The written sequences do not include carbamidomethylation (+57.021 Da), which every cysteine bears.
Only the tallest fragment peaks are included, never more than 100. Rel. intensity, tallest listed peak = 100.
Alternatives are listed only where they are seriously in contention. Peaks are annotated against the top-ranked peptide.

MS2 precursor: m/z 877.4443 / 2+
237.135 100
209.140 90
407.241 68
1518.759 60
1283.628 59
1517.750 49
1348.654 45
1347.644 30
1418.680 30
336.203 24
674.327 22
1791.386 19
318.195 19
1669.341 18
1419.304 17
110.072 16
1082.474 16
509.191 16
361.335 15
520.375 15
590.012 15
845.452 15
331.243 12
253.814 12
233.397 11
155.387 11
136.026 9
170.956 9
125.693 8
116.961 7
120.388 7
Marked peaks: y11 = 1347.644, y11++ = 674.327, y12 +A = 1418.680, y13 +V = 1517.750, b2 +HV = 237.135, b3 +V = 336.203, b4 +A = 407.241, b3-H2O = 318.195, a2 = 209.140, immonium H = 110.072, y11 iso1 = 1348.654, y13 iso1 = 1518.759
Interpretation: HVVAPM(ox)VDQSELAWR (possible, 60%)
Observed mass: 1752.874 Da

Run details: The sample was obtained from Homo sapiens. Digestion protease: trypsin. The fragmentation method was HCD.